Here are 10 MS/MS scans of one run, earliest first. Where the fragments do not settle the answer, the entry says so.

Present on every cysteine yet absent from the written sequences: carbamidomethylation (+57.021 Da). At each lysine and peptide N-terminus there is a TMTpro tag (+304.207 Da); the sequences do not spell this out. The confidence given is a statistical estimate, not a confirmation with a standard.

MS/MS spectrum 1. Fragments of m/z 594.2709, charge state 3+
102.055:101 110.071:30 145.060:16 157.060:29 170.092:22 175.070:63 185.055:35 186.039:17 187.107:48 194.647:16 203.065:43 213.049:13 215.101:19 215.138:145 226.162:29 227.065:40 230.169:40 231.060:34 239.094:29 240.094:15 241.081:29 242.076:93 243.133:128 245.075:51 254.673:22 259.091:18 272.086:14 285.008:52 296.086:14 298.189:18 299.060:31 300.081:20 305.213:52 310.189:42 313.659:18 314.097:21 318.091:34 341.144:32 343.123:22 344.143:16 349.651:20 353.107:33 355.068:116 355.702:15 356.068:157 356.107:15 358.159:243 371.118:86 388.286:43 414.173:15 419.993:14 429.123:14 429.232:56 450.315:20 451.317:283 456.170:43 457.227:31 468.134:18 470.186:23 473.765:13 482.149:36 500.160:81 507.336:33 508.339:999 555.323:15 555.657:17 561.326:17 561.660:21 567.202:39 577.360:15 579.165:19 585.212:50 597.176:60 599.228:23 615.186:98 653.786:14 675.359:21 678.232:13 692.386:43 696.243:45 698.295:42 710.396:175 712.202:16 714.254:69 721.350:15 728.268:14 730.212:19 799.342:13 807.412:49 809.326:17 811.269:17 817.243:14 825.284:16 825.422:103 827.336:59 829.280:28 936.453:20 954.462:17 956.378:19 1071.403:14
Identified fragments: none made
Leading candidate: no peptide assigned

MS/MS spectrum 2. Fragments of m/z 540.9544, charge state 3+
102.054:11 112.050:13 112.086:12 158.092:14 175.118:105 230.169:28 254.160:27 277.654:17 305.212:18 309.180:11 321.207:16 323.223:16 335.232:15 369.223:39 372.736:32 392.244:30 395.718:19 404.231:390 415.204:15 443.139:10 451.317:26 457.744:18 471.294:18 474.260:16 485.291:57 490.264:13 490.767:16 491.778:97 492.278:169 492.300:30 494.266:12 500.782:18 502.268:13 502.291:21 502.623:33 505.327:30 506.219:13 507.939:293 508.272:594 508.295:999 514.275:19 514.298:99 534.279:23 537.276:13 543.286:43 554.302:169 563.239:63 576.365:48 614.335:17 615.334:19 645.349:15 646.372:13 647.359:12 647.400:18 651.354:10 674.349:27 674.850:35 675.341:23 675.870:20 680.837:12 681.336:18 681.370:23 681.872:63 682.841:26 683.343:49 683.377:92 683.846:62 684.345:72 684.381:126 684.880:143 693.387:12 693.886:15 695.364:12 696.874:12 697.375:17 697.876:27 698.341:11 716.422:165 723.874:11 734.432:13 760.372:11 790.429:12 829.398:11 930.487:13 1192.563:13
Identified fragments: 508.295 (precursor-H3PO4³⁺); 404.231 (y7²⁺); 554.302 (y5); 716.422 (b5-H3PO4); 175.118 (y1); 485.291 (b7-H3PO4²⁺); 576.365 (b3); 392.244 (b1); 505.327 (b2); 254.160 (int PR); 534.279 (b7²⁺); 395.718 (y7-NH3²⁺); 647.400 (b4); 305.212 (cleaved tag); 277.654 (y5²⁺); 474.260 (y9-H3PO4²⁺); 158.092 (y1-NH3); 537.276 (y5-NH3); 646.372 (b10-H3PO4²⁺); 112.086 (immonium R-NH3); 695.364 (b10²⁺); 790.429 (y7-NH3); 723.874 (b11²⁺)
Leading candidate: SLAAS(ph)PRPPQGR (99%)
Chemical formula: C60[13C]7H115N20[15N]2O22P; Mass error: -3.4 ppm; Matched intensity: 44%; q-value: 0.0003; Order not fixed by the main ion series: P6-R7, P8-Q10

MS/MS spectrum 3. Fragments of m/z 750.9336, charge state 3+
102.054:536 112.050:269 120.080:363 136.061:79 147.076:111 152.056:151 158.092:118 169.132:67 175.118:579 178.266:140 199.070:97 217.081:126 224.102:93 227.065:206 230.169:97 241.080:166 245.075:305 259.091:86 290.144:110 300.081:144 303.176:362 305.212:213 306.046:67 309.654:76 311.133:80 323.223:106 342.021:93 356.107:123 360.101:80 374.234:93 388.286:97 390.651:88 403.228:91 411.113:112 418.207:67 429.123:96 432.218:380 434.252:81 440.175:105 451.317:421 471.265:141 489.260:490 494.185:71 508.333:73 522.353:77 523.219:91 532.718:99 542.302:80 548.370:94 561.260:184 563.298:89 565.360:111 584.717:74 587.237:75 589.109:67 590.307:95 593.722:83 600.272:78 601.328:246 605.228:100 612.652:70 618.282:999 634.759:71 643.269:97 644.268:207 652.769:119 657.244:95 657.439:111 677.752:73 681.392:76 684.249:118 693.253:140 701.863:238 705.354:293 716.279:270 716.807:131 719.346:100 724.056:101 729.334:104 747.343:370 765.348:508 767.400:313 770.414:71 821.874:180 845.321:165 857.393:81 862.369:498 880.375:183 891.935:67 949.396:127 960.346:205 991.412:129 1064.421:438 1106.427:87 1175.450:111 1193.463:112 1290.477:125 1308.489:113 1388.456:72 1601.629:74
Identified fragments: 618.282 (y5); 175.118 (y1); 102.054 (immonium E); 765.348 (y6); 862.369 (b5-H3PO4); 489.260 (b2-H3PO4); 1064.421 (y9-H3PO4); 432.218 (y3); 747.343 (b4-H3PO4); 120.080 (immonium F); 303.176 (y2); 245.075 (int DE); 716.279 (b3); 305.212 (cleaved tag); 227.065 (int DE-H2O); 960.346 (b5); 561.260 (y4); 880.375 (y7); 241.080 (int EE-H2O); 845.321 (b4); 991.412 (b6-H3PO4); 949.396 (y8-H3PO4); 217.081 (int DE-CO); 158.092 (y1-NH3); 1308.489 (y11-H3PO4); 1193.463 (y10-H3PO4); 532.718 (y9-H3PO4²⁺); 259.091 (int EE); 360.101 (int DED); 600.272 (y5-H2O); 587.237 (b2); 1388.456 (b9-H3PO4)
Leading candidate: S(ph)DEEDEDS(ph)DFGEEQR (99%)
Chemical formula: C77[13C]7H126N20[15N]2O46P2; Mass error: -2.6 ppm; Matched intensity: 52%; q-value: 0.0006; Order not fixed by the main ion series: S1-D2, E6-S8

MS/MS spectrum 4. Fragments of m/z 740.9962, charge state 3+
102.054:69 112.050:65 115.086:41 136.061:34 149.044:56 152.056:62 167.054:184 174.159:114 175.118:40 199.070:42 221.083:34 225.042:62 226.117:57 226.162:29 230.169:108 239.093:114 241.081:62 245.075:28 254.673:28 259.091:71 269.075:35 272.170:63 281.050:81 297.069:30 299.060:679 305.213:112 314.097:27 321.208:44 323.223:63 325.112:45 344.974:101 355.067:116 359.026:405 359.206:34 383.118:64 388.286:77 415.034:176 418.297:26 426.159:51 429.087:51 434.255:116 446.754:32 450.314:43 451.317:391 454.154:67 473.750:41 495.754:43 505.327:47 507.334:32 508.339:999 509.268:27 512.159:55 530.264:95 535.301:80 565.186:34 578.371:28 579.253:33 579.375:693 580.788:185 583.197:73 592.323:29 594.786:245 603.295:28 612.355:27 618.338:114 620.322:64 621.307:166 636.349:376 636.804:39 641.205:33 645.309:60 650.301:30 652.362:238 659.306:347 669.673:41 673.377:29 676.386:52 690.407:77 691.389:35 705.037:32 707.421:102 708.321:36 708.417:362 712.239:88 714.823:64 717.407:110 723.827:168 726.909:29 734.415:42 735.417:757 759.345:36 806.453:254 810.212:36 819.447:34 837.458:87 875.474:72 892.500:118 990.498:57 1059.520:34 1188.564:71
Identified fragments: 508.339 (y2); 735.417 (b4); 579.375 (y3); 451.317 (y1); 636.349 (b3); 708.417 (y4); 806.453 (b5); 434.255 (b1); 618.338 (b3-H2O); 305.213 (cleaved tag); 717.407 (b4-H2O); 707.421 (a4); 837.458 (y5); 535.301 (b2); 690.407 (y4-H2O); 875.474 (b6-H3PO4); 259.091 (int EE); 102.054 (immonium E); 241.081 (int EE-H2O); 990.498 (b7-H3PO4); 691.389 (y4-NH3); 819.447 (y5-H2O); 226.162 (y1²⁺); 254.673 (y2²⁺)
Leading candidate: ETTVAS(ph)DS(ph)EEEAGK (98%)
Chemical formula: C73[13C]14H145N17[15N]4O41P2; Mass error: -2.9 ppm; Matched intensity: 45%; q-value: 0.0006; Order not fixed by the main ion series: S6-E9

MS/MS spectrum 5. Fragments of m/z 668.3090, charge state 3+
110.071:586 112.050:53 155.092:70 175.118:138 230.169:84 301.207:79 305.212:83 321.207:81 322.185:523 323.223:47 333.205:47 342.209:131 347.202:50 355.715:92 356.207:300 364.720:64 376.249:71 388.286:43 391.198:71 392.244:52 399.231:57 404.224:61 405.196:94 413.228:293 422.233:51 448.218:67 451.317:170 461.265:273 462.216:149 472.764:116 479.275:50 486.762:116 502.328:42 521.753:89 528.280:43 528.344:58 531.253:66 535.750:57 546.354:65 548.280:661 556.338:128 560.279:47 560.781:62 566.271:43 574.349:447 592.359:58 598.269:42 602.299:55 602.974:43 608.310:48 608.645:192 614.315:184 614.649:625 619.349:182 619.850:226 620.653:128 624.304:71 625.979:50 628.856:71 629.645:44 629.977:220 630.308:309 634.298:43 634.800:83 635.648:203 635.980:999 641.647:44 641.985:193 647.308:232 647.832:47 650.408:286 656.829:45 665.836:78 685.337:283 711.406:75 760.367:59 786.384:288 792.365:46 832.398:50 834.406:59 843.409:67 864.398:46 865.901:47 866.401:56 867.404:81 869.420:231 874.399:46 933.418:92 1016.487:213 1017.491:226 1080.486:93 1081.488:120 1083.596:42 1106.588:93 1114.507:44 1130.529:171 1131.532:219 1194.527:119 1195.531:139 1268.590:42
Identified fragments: none made
Leading candidate: no peptide assigned

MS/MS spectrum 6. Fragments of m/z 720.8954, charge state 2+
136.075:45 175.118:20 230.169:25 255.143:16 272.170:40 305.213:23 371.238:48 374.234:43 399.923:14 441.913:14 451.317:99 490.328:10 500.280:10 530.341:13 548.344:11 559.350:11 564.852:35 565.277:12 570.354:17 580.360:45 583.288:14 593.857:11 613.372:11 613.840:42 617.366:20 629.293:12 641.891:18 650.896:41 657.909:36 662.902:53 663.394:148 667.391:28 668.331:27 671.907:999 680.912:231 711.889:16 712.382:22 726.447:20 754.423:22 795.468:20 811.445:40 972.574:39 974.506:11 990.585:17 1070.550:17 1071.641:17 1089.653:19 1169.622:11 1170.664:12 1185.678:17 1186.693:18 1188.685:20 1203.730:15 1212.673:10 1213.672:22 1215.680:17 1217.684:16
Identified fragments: 671.907 (precursor-H3PO4²⁺); 371.238 (y3); 272.170 (y2); 972.574 (b6-H3PO4); 305.213 (cleaved tag); 712.382 (precursor-NH3²⁺); 795.468 (y7-H3PO4); 726.447 (y6); 617.366 (b3-H3PO4); 175.118 (y1); 1071.641 (b7-H3PO4); 1070.550 (b6); 711.889 (precursor-H2O²⁺); 255.143 (y2-NH3); 1169.622 (b7); 548.344 (b2); 500.280 (y4)
Leading candidate: SRS(ph)LLEVPR (85%); or S(ph)RSLLEVPR (10%)
The doubt is over which residue is modified.
Chemical formula: C53[13C]7H107N16[15N]2O20P; Mass error: -4.1 ppm; Matched intensity: 51%; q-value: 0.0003; Order not fixed by the main ion series: S1-R2

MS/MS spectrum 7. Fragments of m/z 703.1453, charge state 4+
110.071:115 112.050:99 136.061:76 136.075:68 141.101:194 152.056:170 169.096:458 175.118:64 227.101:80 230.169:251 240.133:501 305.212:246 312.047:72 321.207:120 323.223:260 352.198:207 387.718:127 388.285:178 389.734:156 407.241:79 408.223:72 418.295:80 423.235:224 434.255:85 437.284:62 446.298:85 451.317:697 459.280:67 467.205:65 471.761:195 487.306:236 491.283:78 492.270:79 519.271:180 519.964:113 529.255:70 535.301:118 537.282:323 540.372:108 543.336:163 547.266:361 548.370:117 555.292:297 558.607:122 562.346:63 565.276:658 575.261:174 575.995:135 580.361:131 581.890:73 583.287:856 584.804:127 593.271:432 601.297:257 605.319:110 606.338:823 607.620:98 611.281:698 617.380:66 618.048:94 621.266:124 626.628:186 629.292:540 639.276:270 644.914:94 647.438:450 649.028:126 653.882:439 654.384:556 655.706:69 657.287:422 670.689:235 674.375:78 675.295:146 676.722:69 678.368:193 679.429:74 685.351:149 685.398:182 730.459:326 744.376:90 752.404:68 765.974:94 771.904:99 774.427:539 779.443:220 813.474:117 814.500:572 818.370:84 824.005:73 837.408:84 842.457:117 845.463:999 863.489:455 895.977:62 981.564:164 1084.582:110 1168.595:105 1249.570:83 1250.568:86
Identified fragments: 845.463 (b6); 606.338 (b3); 451.317 (y1); 814.500 (y10-H3PO4²⁺); 774.427 (b5); 240.133 (int APA); 863.489 (y10²⁺); 647.438 (y3); 730.459 (y8-H3PO4²⁺); 305.212 (cleaved tag); 779.443 (y8²⁺); 575.995 (y10³⁺); 535.301 (b2); 519.964 (y8³⁺); 1084.582 (b9); 765.974 (y9-H3PO4²⁺); 434.255 (b1); 581.890 (y5-H3PO4²⁺); 408.223 (int PAAPA); 655.706 (y13³⁺)
Leading candidate: ETAPAAPAAPAPAEKT(ph)PVK (99%)
Chemical formula: C105[13C]21H209N24[15N]6O38P; Mass error: -3.1 ppm; Matched intensity: 32%; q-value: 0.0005; Order not fixed by the main ion series: P4-A5, P7-A9, P10-A11, P12-T16, P17-V18

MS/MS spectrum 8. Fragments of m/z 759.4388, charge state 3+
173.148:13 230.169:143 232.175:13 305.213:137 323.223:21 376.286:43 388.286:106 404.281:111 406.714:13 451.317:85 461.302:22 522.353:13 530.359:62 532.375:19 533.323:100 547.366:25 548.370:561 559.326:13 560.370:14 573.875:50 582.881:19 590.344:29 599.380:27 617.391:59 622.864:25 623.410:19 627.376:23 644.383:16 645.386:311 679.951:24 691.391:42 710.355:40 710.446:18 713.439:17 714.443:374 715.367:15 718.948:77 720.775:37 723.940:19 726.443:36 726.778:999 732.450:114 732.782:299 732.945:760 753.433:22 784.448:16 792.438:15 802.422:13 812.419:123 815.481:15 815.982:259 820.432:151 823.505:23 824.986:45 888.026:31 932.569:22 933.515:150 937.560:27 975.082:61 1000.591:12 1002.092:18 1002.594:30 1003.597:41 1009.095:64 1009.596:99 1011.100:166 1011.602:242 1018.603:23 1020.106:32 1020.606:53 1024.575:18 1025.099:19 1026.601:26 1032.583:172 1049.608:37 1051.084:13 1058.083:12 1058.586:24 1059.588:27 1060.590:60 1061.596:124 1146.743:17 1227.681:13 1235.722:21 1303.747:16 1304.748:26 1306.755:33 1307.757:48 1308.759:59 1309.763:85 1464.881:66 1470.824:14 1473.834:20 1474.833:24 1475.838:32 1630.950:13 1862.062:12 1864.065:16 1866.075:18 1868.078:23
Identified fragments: 726.778 (precursor-H3PO4³⁺); 732.945 (b8²⁺); 548.370 (y2); 714.443 (y4-H3PO4); 815.982 (b10-H3PO4²⁺); 1032.583 (b7); 820.432 (b5); 933.515 (b6); 305.213 (cleaved tag); 812.419 (y4); 404.281 (b1); 533.323 (b2); 451.317 (y1); 1464.881 (b8); 530.359 (y2-H2O); 617.391 (y3-H3PO4); 573.875 (y5-H3PO4²⁺); 376.286 (a1); 691.391 (b4); 888.026 (y11-H3PO4²⁺); 590.344 (b3); 622.864 (y5²⁺); 679.951 (y7-H3PO4²⁺); 823.505 (y10-H3PO4²⁺); 753.433 (precursor-H2O³⁺); 623.410 (y6-H3PO4²⁺); 723.940 (b8-H2O²⁺); 532.375 (int VK); 1146.743 (y5-H3PO4); 784.448 (y8-H2O²⁺); 792.438 (a5); 715.367 (y3); 802.422 (b5-H2O); 1630.950 (b10-H3PO4); 406.714 (y4²⁺)
Leading candidate: VEGTEIVKPS(ph)PK (99%)
Chemical formula: C81[13C]21H174N17[15N]6O31P; Mass error: -2.8 ppm; Matched intensity: 59%; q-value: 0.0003; Order not fixed by the main ion series: none

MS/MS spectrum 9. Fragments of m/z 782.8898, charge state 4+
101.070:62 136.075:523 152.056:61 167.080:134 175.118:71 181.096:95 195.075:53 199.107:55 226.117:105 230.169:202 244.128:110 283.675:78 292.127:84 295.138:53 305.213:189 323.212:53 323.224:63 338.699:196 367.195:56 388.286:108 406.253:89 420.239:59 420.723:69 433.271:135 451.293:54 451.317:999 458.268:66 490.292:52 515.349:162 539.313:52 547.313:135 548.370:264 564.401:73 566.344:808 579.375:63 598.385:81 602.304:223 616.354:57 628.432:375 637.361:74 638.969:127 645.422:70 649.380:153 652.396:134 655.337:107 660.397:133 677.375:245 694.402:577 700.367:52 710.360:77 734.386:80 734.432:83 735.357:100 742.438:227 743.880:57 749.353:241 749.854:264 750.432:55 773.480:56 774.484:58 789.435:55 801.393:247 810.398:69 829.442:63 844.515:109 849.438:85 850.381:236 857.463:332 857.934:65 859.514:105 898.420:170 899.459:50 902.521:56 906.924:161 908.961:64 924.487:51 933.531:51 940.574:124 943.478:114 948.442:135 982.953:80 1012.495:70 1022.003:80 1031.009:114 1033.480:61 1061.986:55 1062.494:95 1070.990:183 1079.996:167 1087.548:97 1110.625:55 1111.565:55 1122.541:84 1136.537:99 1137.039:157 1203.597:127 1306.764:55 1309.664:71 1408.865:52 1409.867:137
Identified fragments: 451.317 (y1); 566.344 (y2); 694.402 (y3); 136.075 (immonium Y); 857.463 (y4); 749.854 (b10²⁺ 13C); 801.393 (b12-H3PO4²⁺); 677.375 (y3-NH3); 749.353 (b10²⁺); 850.381 (b12²⁺); 602.304 (b8-H3PO4²⁺); 338.699 (y3-H2O²⁺); 305.213 (cleaved tag); 1070.990 (b17-H2O²⁺); 1079.996 (b17²⁺); 906.924 (b13²⁺); 1137.039 (b18²⁺ 13C); 948.442 (b14-H2O²⁺); 433.271 (b1); 1203.597 (b8-H3PO4); 1031.009 (b17-H3PO4²⁺); 1136.537 (b18²⁺); 1087.548 (b18-H3PO4²⁺); 1062.494 (y16²⁺); 849.438 (b5); 292.127 (int YQ); 283.675 (y2²⁺); 637.361 (b3); 420.723 (y4-NH3²⁺); 857.934 (b13-H3PO4²⁺); 101.070 (immonium Q); 743.880 (b11-H3PO4²⁺); 700.367 (b10-H3PO4²⁺); 490.292 (b2)
Leading candidate: QGFPDRES(ph)PVSDLTSTGLYQDK (95%)
Chemical formula: C121[13C]14H213N30[15N]4O48P; Mass error: -1.9 ppm; Matched intensity: 54%; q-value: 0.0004; Order not fixed by the main ion series: P4-D5, E7-V10, S11-D12, T14-G17

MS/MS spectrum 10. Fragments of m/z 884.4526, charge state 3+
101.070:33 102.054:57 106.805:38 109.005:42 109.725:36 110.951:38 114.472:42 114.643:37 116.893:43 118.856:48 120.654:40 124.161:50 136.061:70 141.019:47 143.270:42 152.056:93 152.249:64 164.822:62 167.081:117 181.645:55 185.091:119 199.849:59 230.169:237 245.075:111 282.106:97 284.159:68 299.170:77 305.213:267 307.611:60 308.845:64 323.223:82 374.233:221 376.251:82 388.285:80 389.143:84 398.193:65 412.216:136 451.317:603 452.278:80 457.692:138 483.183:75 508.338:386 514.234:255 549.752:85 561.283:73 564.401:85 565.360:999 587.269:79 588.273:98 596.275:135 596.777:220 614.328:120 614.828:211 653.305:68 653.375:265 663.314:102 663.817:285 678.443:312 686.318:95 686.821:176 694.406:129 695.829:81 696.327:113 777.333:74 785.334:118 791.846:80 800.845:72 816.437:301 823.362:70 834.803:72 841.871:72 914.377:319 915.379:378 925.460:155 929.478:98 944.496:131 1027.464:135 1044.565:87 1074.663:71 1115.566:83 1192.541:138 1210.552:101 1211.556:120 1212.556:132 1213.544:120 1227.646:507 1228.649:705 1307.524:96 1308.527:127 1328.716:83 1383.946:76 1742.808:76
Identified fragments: 1228.649 (y8 13C); 451.317 (y1); 1227.646 (y8); 914.377 (b5); 816.437 (y4); 305.213 (cleaved tag); 653.375 (y3); 412.216 (int PSVQ); 1027.464 (b6); 944.496 (y5); 614.328 (y8²⁺); 785.334 (b4); 929.478 (b6-H3PO4); 299.170 (int IAN); 284.159 (int VPS); 102.054 (immonium E); 101.070 (immonium Q)
Leading candidate: S(ph)PTDEIANLVPSVQYSDK (90%); or SPT(ph)DEIANLVPSVQYSDK (5%)
The doubt is over which residue is modified.
Chemical formula: C101[13C]14H186N23[15N]4O41P; Mass error: -1.1 ppm; Matched intensity: 31%; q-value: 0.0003; Order not fixed by the main ion series: S1-D4, A7-V10, P11-V13, S16-D17

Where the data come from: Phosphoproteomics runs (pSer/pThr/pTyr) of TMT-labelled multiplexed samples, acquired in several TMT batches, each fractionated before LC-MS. Digestion of the proteins employed trypsin. The data were collected using HCD fragmentation.